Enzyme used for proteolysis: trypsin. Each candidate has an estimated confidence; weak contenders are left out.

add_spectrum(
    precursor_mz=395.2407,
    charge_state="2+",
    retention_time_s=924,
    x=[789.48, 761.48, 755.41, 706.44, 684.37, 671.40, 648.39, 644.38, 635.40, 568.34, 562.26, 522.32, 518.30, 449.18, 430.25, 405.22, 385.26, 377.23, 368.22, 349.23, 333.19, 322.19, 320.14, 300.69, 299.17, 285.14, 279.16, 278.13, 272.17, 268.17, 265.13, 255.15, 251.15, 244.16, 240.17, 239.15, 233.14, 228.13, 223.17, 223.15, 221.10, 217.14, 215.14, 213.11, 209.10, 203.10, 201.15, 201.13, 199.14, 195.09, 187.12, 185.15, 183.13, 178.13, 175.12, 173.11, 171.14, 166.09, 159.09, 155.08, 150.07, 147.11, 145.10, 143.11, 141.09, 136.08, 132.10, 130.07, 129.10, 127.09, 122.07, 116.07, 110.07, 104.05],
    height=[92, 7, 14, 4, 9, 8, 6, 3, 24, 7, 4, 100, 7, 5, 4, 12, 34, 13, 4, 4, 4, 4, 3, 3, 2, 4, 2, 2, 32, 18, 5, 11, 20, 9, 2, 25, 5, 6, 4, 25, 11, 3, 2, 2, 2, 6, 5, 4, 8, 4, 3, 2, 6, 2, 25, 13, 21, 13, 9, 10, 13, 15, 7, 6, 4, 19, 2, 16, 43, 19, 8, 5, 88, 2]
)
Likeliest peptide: PGIHIPR 50%; else PIGHIPR 20%
These differ by one swap of neighbours.
Identified fragments (best match):
110.07  immonium H
127.09  a(2)
155.08  b(2)
175.12  y(1)
240.17  a(3)
251.15  int IH
255.15  y(2)-NH3
268.17  b(3)
272.17  y(2)
377.23  a(4)
385.26  y(3)
405.22  b(4)
518.30  b(5)
522.32  y(4)
635.40  y(5)
789.48  precursor